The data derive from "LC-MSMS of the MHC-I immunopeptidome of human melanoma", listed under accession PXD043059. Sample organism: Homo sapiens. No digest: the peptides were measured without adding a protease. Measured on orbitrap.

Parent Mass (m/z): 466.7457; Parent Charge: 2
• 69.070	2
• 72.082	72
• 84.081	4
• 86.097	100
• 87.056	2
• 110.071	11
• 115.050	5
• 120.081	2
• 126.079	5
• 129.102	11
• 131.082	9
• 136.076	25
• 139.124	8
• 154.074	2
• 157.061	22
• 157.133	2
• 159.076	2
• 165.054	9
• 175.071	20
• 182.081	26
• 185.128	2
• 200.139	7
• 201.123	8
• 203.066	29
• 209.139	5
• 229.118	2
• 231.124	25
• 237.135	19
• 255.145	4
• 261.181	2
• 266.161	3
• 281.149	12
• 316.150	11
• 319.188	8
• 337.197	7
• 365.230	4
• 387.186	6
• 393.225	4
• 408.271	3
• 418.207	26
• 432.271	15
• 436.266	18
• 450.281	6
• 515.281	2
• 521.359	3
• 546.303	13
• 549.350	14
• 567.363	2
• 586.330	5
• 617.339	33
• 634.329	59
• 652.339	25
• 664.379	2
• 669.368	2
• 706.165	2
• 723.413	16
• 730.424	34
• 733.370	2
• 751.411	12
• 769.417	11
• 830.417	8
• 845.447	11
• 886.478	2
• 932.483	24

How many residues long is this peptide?
8 amino acid residues.

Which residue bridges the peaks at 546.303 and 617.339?
They sit 71.036 apart, and that matches alanine (A) (residue mass 71.037).

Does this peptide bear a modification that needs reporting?
Negative.

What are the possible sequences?
SDIAKHVY
Reliability: very high, 99%

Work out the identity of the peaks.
{"72.082": "imm. V", "84.081": "imm. K-NH3", "86.097": "imm. L/I", "110.071": "imm. H", "136.076": "imm. Y", "157.133": "int IA-CO", "175.071": "a2", "182.081": "y1", "185.128": "int IA", "200.139": "int AK", "201.123": "int DI-CO", "203.066": "b2", "209.139": "int HV-CO", "229.118": "int DI", "237.135": "int HV", "266.161": "int KH", "281.149": "y2", "316.150": "b3", "337.197": "int AKH", "365.230": "int KHV", "387.186": "b4", "418.207": "y3", "436.266": "int AKHV", "450.281": "int IAKH", "515.281": "b5", "546.303": "y4", "617.339": "y5", "634.329": "b6-H2O", "652.339": "b6", "723.413": "a7", "730.424": "y6", "751.411": "b7", "845.447": "y7", "932.483": "p"}

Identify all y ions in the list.
y1, y2, y3, y4, y5, y6 and y7.

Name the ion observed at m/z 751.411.
Peak m/z 751.411 -> b7: the first 7 residues (SDIAKHV), charge 1+.

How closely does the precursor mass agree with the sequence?
Calculated m/z 466.7454 implies an error of +0.6 ppm.